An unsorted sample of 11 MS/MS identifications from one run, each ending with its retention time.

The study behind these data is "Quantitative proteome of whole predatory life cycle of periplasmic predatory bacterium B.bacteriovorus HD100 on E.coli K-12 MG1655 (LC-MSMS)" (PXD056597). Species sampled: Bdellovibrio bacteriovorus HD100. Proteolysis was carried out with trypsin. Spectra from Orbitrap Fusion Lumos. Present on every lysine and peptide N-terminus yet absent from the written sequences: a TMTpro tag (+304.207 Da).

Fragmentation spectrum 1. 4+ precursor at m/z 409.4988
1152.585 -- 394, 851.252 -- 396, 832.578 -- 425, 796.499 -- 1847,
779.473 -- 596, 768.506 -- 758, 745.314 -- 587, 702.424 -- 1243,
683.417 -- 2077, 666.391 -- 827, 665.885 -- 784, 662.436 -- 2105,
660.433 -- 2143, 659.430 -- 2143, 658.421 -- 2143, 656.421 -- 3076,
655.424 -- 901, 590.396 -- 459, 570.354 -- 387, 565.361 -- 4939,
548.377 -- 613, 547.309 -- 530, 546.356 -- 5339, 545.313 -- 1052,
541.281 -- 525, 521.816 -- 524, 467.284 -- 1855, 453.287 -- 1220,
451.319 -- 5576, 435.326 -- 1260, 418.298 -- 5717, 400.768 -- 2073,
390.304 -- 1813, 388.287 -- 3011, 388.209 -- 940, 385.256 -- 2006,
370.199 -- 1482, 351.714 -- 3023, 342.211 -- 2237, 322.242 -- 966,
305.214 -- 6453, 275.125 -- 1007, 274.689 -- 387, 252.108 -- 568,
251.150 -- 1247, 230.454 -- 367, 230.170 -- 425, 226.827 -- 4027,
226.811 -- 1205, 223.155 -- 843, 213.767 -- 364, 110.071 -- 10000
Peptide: IQHLHHNK
Probability: 99%
Fragment ions:
* 110.07 = H immonium
* 223.16 = HL-CO internal
* 251.15 = HL internal
* 252.11 = HN internal
* 275.13 = HH internal
* 305.21 = intact tag
* 342.21 = b3²⁺
* 351.71 = y3²⁺
* 388.21 = HLH internal
* 390.30 = a1
* 418.30 = b1
* 451.32 = y1
* 467.28 = b5²⁺
* 545.31 = y6²⁺
* 546.36 = b2
* 565.36 = y2
* 655.42 = a3
* 666.39 = b3-NH3
* 683.42 = b3
* 702.42 = y3
* 768.51 = a4
* 779.47 = b4-NH3
* 796.50 = b4
Eluted at 30.7 min

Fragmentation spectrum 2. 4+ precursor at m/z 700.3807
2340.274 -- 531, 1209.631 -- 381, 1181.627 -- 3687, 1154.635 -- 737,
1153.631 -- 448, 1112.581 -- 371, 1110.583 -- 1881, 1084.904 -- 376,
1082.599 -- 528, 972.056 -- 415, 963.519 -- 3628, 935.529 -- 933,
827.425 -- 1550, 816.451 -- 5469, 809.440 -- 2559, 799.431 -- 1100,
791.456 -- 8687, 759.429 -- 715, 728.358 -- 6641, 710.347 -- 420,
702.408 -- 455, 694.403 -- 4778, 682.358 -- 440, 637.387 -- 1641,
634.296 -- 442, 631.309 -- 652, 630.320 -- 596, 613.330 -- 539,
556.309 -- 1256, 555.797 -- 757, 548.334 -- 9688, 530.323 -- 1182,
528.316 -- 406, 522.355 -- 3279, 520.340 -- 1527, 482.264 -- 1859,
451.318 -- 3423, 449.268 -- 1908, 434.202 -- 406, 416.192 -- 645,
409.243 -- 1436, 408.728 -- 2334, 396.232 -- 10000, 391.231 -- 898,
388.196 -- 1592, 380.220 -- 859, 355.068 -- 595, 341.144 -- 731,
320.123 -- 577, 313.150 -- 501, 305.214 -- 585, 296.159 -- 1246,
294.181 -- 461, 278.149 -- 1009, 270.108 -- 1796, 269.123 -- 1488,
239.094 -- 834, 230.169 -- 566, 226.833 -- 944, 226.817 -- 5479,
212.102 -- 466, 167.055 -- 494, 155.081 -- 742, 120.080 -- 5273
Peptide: GSVPGGGFFAPPTIFGDVPGDAK
Probability: 99%
Fragment ions:
* 120.08 = F immonium
* 155.08 = PG internal
* 212.10 = PGG internal
* 269.12 = PGGG internal
* 270.11 = PGD internal
* 278.15 = PPT-H2O internal
* 296.16 = PPT internal
* 305.21 = intact tag
* 320.12 = FGD internal
* 341.14 = PGDA internal
* 396.23 = y5²⁺
* 409.24 = PPTI internal
* 416.19 = PGGGF internal
* 449.27 = b2
* 451.32 = y1
* 520.34 = a3
* 522.36 = y2
* 530.32 = b3-H2O
* 548.33 = b3
* 556.31 = PPTIF internal
* 613.33 = PPTIFG internal
* 631.31 = PTIFGD internal
* 637.39 = y3
* 694.40 = y4
* 702.41 = b5
* 759.43 = b6
* 791.46 = y5
* 809.44 = y13²⁺
* 816.45 = b7
* 935.53 = a8
* 963.52 = b8
* 1110.58 = b9
* 1153.63 = a10
* 1181.63 = b10
* 1209.63 = y9
Eluted at 88.7 min

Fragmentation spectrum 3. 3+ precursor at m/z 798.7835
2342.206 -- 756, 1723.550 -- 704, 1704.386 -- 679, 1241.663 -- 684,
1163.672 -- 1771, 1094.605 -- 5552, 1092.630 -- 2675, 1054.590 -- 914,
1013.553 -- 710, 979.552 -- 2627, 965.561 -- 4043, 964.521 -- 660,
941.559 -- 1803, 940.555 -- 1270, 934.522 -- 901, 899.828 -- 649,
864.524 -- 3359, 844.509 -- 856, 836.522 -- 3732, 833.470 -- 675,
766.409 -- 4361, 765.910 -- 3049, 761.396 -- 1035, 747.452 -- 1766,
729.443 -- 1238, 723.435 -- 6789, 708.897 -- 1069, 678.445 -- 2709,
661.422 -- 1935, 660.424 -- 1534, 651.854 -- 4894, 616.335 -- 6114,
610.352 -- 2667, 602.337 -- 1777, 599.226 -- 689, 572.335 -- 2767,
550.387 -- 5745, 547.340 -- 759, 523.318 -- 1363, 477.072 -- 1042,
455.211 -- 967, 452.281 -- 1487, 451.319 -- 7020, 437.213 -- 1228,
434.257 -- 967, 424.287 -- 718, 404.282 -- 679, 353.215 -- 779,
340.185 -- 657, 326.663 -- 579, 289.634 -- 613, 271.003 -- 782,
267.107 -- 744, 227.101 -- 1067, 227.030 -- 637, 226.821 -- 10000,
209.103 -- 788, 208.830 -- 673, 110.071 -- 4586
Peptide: FASLIEEHALDWQVK
Probability: 99%
Fragment ions:
* 110.07 = H immonium
* 209.10 = HA internal
* 267.11 = EH internal
* 424.29 = a1
* 437.21 = HALD internal
* 451.32 = y1
* 452.28 = b1
* 523.32 = b2
* 550.39 = y2
* 610.35 = b3
* 616.34 = b8²⁺
* 651.85 = b9²⁺
* 661.42 = y3-NH3
* 678.45 = y3
* 723.44 = b4
* 765.91 = b11²⁺
* 766.41 = b11²⁺ 13C
* 836.52 = b5
* 864.52 = y4
* 965.56 = b6
* 979.55 = y5
* 1092.63 = y6
* 1094.61 = b7
* 1163.67 = y7
Eluted at 87.6 min

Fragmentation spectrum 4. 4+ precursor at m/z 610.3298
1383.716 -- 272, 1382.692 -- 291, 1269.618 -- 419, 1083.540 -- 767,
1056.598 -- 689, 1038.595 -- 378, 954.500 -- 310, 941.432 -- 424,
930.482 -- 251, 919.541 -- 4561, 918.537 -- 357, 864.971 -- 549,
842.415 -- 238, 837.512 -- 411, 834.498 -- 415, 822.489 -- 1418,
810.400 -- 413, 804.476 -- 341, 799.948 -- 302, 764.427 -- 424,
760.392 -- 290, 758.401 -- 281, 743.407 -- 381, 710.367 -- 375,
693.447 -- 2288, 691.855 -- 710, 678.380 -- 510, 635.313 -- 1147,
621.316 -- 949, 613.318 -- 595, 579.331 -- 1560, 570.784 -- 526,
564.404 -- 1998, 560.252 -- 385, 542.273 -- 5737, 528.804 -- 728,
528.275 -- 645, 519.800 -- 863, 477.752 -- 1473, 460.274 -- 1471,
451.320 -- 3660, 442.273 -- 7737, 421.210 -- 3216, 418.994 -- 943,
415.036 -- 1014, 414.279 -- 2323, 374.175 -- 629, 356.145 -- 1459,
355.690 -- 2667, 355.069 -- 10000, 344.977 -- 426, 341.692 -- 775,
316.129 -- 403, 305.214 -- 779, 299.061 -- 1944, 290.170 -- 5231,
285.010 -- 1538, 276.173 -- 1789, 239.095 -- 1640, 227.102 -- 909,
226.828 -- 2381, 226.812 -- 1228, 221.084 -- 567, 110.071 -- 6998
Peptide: HHMMLEWIHPEELK
Probability: 99%
Fragment ions:
* 110.07 = H immonium
* 227.10 = PE internal
* 290.17 = b2²⁺
* 305.21 = intact tag
* 316.13 = EW internal
* 355.69 = b3²⁺
* 356.15 = PEE internal
* 374.18 = MLE internal
* 414.28 = a1
* 421.21 = b4²⁺
* 442.27 = b1
* 451.32 = y1
* 460.27 = y5²⁺
* 477.75 = b5²⁺
* 519.80 = y6-H2O²⁺
* 528.80 = y6²⁺
* 542.27 = b6²⁺
* 560.25 = MLEW internal
* 564.40 = y2
* 579.33 = b2
* 635.31 = b7²⁺
* 678.38 = y8²⁺
* 691.86 = b8²⁺
* 693.45 = y3
* 710.37 = b3
* 760.39 = b9²⁺
* 804.48 = y4-H2O
* 822.49 = y4
* 864.97 = y11²⁺
* 919.54 = y5
* 930.48 = y12²⁺
* 954.50 = b5
* 1038.60 = y6-H2O
* 1056.60 = y6
* 1083.54 = b6
* 1269.62 = b7
* 1382.69 = b8
Eluted at 71.1 min

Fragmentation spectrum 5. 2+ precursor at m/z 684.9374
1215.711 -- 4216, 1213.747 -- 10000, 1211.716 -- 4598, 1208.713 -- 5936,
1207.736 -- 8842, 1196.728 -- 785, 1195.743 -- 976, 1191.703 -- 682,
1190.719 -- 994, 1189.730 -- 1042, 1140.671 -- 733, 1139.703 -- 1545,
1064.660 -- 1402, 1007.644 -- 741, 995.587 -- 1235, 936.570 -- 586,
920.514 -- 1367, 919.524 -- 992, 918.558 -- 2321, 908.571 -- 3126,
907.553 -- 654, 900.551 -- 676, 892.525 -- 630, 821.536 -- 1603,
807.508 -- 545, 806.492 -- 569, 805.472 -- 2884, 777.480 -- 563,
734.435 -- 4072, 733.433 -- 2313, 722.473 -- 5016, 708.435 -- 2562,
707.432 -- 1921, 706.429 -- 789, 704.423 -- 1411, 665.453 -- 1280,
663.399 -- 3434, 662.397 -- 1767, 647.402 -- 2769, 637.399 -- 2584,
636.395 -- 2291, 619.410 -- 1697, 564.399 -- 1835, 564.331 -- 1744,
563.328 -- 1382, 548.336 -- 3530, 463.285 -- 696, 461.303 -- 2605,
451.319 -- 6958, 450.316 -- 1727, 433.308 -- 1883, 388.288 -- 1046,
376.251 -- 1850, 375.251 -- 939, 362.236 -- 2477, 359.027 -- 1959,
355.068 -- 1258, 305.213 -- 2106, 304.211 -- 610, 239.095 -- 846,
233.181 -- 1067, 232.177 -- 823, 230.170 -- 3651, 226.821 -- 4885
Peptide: GVSVGTLK
Probability: 99%
Fragment ions:
* 305.21 = intact tag
* 362.24 = b1
* 433.31 = a2
* 451.32 = y1
* 461.30 = b2
* 548.34 = b3
* 564.40 = y2
* 619.41 = a4
* 647.40 = b4
* 665.45 = y3
* 704.42 = b5
* 722.47 = y4
* 777.48 = a6
* 805.47 = b6
* 821.54 = y5
* 900.55 = b7-H2O
* 908.57 = y6
* 918.56 = b7
* 1007.64 = y7
Eluted at 58.5 min

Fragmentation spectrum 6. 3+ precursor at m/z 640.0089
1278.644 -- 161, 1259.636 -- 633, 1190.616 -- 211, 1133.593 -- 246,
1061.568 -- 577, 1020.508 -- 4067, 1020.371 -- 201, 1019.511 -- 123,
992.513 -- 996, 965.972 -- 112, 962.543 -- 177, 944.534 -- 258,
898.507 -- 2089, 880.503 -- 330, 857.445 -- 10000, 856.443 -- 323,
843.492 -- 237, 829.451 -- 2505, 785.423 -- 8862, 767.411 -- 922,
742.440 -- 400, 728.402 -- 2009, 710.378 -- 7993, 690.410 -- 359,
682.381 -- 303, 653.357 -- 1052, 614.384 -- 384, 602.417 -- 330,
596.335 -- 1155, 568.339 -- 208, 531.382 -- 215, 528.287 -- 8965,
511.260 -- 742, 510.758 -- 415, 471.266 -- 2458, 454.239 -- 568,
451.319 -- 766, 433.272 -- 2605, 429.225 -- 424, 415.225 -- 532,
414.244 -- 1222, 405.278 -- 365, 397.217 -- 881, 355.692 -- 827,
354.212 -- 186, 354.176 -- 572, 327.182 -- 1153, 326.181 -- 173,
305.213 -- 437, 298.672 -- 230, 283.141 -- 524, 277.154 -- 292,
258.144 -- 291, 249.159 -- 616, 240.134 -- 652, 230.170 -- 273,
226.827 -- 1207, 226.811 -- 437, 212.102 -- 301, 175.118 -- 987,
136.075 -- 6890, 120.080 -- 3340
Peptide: QYGGFYLGSIGGPAAR
Probability: 99%
Fragment ions:
* 120.08 = F immonium
* 136.08 = Y immonium
* 175.12 = y1
* 212.10 = GGP internal
* 240.13 = PAA internal
* 249.16 = YL-CO internal
* 258.14 = LGS internal
* 277.15 = YL internal
* 283.14 = GGPA internal
* 305.21 = intact tag
* 397.22 = y4-NH3
* 405.28 = a1
* 414.24 = y4
* 433.27 = b1
* 454.24 = y5-NH3
* 471.27 = y5
* 511.26 = y6-NH3
* 528.29 = y6
* 568.34 = a2
* 596.34 = b2
* 653.36 = b3
* 682.38 = a4
* 710.38 = b4
* 728.40 = y8
* 767.41 = y9-H2O
* 785.42 = y9
* 829.45 = a5
* 857.45 = b5
* 880.50 = y10-H2O
* 898.51 = y10
* 992.51 = a6
* 1020.51 = b6
* 1061.57 = y11
* 1133.59 = b7
* 1190.62 = b8
* 1259.64 = b9-H2O
Eluted at 75.6 min

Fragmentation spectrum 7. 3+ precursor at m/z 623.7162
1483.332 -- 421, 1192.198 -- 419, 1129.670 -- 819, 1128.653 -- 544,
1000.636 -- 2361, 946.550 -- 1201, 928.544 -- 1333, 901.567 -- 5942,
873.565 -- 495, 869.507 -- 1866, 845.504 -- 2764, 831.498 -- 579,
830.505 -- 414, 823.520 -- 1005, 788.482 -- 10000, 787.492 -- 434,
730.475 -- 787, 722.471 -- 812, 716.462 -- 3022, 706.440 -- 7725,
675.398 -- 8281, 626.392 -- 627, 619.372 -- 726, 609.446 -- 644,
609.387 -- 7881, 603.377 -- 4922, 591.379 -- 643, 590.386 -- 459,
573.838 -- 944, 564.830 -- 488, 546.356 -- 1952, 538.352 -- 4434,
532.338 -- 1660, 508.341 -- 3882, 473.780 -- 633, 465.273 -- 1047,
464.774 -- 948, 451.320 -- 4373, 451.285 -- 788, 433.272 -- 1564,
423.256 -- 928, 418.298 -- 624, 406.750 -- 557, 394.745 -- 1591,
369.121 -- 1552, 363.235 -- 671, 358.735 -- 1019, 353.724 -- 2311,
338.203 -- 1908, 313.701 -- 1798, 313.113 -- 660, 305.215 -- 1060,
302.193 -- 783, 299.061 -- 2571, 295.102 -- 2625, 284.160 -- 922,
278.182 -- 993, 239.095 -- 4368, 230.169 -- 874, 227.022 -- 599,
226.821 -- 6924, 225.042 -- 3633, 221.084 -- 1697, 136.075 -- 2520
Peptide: QIEILVYPTGK
Probability: 99%
Fragment ions:
* 136.08 = Y immonium
* 305.22 = intact tag
* 353.72 = y4²⁺
* 433.27 = b1
* 451.32 = y1
* 508.34 = y2
* 546.36 = b2
* 591.38 = y3-H2O
* 609.39 = y3
* 675.40 = b3
* 706.44 = y4
* 788.48 = b4
* 869.51 = y5
* 901.57 = b5
* 1000.64 = b6
Likely co-fragmented peptide: INALETVTIASK (3+), giving b2 532.34, y2 538.35, b3 603.38, b4 716.46, y4 722.47, y5 823.52, b5 845.50, b6 946.55
Eluted at 80.5 min

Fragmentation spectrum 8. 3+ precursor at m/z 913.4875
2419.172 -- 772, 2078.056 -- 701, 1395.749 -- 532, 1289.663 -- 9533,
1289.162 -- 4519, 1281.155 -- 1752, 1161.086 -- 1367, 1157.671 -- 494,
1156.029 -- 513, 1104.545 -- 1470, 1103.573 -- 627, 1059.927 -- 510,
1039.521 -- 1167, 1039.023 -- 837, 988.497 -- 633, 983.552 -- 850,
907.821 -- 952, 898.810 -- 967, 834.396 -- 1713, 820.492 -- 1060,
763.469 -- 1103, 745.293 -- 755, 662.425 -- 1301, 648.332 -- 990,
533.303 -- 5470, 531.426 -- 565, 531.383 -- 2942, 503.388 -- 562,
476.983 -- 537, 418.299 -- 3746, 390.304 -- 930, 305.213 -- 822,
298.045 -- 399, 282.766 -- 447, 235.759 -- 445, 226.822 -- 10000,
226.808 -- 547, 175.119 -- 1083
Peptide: LIMTGYGTTTEKGEDSGTLR
Probability: 99%
Fragment ions:
* 175.12 = y1
* 305.21 = intact tag
* 390.30 = a1
* 418.30 = b1
* 503.39 = a2
* 531.38 = b2
* 533.30 = y5
* 648.33 = y6
* 662.43 = b3
* 763.47 = b4
* 820.49 = b5
* 834.40 = y8
* 907.82 = precursor-NH3³⁺
* 983.55 = b6
* 988.50 = y16²⁺
* 1039.02 = y17²⁺
* 1039.52 = y17²⁺ 13C
* 1103.57 = b15²⁺
* 1104.55 = y18²⁺
* 1161.09 = y19²⁺
* 1395.75 = y10
Eluted at 66.7 min

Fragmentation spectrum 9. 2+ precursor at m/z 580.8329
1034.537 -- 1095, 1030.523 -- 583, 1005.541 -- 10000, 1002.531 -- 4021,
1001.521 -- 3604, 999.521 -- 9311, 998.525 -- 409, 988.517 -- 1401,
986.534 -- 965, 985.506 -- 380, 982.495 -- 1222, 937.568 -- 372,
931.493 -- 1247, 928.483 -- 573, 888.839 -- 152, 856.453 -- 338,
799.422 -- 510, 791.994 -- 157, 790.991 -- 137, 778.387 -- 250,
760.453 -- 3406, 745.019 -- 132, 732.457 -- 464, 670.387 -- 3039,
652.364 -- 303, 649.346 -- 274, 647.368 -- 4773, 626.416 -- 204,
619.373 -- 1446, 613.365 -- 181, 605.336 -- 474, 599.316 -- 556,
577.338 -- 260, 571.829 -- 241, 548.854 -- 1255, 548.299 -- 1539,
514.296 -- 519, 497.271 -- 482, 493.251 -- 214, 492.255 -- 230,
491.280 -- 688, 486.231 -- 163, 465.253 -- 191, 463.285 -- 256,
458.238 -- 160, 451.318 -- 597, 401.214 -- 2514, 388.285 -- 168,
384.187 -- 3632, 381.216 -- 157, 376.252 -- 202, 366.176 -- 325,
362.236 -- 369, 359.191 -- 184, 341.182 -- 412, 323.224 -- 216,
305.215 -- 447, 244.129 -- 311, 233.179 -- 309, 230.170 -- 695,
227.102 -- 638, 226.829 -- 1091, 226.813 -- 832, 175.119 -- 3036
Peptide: GEGVIPER
Probability: 99%
Fragment ions:
* 175.12 = y1
* 305.22 = intact tag
* 362.24 = b1
* 384.19 = y3-NH3
* 401.21 = y3
* 463.29 = a2
* 491.28 = b2
* 497.27 = y4-NH3
* 514.30 = y4
* 548.30 = b3
* 571.83 = precursor-H2O²⁺
* 613.37 = y5
* 619.37 = a4
* 647.37 = b4
* 670.39 = y6
* 732.46 = a5
* 760.45 = b5
* 799.42 = y7
Eluted at 43.2 min

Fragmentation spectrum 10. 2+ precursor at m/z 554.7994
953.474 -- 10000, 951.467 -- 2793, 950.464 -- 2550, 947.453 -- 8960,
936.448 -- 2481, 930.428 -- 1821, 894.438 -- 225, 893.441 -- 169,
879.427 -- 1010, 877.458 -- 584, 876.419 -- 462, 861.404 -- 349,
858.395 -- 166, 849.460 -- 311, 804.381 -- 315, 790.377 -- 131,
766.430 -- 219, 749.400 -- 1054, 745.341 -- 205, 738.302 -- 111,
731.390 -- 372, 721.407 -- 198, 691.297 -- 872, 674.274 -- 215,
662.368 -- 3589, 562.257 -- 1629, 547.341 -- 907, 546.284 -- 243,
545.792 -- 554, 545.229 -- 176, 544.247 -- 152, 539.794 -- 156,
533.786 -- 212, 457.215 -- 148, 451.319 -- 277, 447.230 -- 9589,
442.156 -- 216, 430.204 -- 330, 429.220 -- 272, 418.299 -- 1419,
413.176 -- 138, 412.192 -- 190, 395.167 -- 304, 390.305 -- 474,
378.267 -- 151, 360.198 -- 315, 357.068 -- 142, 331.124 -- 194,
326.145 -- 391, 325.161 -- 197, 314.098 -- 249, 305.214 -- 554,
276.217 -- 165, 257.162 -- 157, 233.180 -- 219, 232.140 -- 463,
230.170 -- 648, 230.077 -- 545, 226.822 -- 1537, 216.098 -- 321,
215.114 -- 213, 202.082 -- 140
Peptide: IEDSQGR
Probability: 99%
Fragment ions:
* 215.11 = y2-NH3
* 232.14 = y2
* 305.21 = intact tag
* 331.12 = DSQ internal
* 360.20 = y3
* 390.31 = a1
* 418.30 = b1
* 429.22 = y4-H2O
* 430.20 = y4-NH3
* 447.23 = y4
* 544.25 = y5-H2O
* 545.23 = y5-NH3
* 545.79 = precursor-H2O²⁺
* 546.28 = precursor-NH3²⁺
* 547.34 = b2
* 562.26 = y5
* 662.37 = b3
* 674.27 = y6-NH3
* 691.30 = y6
* 721.41 = a4
* 731.39 = b4-H2O
* 749.40 = b4
* 849.46 = a5
* 877.46 = b5
Eluted at 31.2 min

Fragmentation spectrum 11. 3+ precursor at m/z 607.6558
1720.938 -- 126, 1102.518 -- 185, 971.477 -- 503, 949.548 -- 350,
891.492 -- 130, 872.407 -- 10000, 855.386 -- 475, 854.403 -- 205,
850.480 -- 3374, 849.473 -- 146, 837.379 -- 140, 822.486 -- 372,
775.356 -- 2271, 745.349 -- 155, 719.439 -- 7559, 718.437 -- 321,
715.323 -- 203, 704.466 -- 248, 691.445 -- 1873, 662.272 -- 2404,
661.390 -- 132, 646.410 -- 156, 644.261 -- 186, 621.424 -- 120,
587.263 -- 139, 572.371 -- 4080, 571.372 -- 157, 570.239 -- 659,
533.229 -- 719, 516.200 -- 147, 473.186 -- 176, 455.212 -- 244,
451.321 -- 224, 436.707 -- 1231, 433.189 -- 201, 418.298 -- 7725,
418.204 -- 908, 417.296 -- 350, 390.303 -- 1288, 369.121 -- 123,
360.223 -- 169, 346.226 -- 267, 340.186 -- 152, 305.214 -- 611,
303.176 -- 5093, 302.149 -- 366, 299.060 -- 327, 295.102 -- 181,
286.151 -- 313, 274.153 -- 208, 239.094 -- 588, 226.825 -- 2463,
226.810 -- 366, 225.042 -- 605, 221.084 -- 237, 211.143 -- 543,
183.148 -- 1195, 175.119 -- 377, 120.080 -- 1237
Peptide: IPGFMVPLEDDQR
Probability: 99%
Fragment ions:
* 120.08 = F immonium
* 175.12 = y1
* 183.15 = PL-CO internal
* 211.14 = PL internal
* 286.15 = y2-NH3
* 302.15 = PGF internal
* 303.18 = y2
* 305.21 = intact tag
* 340.19 = PLE internal
* 390.30 = a1
* 418.20 = y3
* 418.30 = b1
* 433.19 = PGFM internal
* 436.71 = y7²⁺
* 455.21 = PLED internal
* 473.19 = LEDD internal
* 516.20 = y4-NH3
* 533.23 = y4
* 570.24 = PLEDD internal
* 572.37 = b3
* 644.26 = y5-H2O
* 662.27 = y5
* 691.45 = a4
* 719.44 = b4
* 775.36 = y6
* 822.49 = a5
* 850.48 = b5
* 854.40 = y7-H2O
* 855.39 = y7-NH3
* 872.41 = y7
* 949.55 = b6
* 971.48 = y8
* 1102.52 = y9
Eluted at 85.4 min